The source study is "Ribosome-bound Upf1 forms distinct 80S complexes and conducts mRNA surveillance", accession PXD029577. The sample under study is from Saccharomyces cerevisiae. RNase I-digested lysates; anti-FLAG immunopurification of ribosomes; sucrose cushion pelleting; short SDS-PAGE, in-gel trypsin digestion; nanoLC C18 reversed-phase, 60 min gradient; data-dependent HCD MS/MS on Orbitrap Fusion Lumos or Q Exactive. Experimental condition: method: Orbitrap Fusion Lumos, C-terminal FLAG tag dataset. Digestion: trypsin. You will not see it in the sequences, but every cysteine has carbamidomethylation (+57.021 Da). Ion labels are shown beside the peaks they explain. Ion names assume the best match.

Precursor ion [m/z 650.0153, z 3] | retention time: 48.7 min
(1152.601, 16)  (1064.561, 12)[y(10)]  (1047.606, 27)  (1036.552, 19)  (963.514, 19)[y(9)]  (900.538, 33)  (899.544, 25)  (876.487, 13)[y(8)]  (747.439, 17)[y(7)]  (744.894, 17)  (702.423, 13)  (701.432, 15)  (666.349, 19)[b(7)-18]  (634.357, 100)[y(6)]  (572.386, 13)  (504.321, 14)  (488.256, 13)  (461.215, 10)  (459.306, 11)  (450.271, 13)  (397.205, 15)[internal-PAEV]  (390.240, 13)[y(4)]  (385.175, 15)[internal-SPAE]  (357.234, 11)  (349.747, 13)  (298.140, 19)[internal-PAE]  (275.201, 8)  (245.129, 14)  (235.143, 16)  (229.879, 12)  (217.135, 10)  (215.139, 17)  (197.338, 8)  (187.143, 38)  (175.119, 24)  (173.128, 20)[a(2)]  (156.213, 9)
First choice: ISSPAEVLSTSEIPFSGVK, 0.90
PTMs: none
Chemical formula: C87H142N20O30
Theoretical neutral mass: 1947.0201 Da
Mass error: +2.0 ppm
Intensity explained: 38%
Bond coverage: 6 of 18
From protein: Homoaconitase, mitochondrial (LYS4, P49367)
Taxon: Saccharomyces cerevisiae
Neutral mass: 1947.024 Da